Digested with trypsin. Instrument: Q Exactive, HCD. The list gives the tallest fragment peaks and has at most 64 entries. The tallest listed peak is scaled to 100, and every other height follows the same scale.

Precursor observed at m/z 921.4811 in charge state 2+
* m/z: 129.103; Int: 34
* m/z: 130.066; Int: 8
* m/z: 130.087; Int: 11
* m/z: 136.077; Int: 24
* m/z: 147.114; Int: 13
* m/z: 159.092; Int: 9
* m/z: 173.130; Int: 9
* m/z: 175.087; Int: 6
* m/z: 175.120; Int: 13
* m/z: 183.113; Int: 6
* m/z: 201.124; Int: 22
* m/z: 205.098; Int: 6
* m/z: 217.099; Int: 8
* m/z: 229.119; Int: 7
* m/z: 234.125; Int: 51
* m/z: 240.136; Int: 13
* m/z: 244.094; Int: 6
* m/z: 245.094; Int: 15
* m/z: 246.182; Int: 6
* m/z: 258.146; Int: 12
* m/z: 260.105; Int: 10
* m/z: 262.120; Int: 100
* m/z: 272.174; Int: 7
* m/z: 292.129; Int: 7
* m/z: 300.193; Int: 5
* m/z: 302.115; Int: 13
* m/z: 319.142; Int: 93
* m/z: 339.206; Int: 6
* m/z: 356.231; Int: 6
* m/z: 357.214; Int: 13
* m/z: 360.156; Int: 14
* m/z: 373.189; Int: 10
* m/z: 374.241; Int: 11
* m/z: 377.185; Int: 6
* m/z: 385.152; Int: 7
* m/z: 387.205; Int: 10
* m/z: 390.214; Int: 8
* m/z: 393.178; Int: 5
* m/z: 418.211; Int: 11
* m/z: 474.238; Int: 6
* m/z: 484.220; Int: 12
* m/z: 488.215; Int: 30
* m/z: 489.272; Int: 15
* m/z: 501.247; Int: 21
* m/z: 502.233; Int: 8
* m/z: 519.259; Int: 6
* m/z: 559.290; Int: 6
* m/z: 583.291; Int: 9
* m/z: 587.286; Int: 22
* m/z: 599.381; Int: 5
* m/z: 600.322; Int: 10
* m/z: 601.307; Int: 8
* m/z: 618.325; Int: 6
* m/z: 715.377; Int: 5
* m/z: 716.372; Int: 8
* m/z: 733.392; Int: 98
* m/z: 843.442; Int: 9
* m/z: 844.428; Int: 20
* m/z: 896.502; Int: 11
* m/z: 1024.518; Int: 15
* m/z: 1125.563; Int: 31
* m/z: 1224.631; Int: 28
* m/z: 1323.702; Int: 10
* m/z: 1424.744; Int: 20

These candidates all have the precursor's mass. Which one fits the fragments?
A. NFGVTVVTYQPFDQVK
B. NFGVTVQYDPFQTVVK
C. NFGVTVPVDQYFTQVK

Select A (NFGVTVVTYQPFDQVK).

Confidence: 99%
Matched peaks: 147.114 = y1, 246.182 = y2, 374.241 = y3, 489.272 = y4, 733.392 = y6, 1024.518 = y8, 1125.563 = y9, 1224.631 = y10, 1323.702 = y11, 1424.744 = y12, 262.120 = b2, 319.142 = b3, 418.211 = b4, 519.259 = b5, 618.325 = b6, 129.103 = y1-H2O, 130.087 = y1-NH3, 356.231 = y3-H2O, 357.214 = y3-NH3, 715.377 = y6-H2O, 716.372 = y6-NH3, 843.442 = y7-H2O, 844.428 = y7-NH3, 245.094 = b2-NH3, 302.115 = b3-NH3, 501.247 = b5-H2O, 502.233 = b5-NH3, 600.322 = b6-H2O, 601.307 = b6-NH3, 234.125 = a2, 390.214 = a4, 173.130 = internal VT-CO, 183.113 = internal VT-H2O, 201.124 = internal VT, 205.098 = internal FG, 240.136 = internal GVT-H2O, 244.094 = internal DQ, 258.146 = internal GVT, 292.129 = internal YQ, 300.193 = internal VTV, 360.156 = internal PFD, 373.189 = internal QPF, 393.178 = internal TYQ, 488.215 = internal QPFD, 587.286 = internal PFDQV, 136.077 = imm Y